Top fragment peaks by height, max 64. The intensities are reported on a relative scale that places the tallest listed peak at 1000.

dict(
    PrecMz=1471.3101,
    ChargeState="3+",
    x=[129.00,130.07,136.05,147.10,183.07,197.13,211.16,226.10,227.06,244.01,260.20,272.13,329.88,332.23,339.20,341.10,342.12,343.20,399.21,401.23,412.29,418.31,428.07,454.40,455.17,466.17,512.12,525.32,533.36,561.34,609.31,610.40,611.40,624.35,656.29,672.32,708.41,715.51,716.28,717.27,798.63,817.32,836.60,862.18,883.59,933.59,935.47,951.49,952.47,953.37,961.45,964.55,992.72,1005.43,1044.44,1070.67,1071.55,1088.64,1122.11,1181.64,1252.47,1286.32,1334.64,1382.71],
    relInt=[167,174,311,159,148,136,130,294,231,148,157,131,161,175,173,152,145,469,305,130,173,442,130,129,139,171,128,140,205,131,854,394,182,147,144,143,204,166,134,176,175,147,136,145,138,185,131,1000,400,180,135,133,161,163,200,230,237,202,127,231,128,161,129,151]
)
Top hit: no confident match

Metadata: Taxon: Mus musculus. Instrument of acquisition: Orbitrap Fusion Lumos. Fragment tolerance: 0.5 m/z.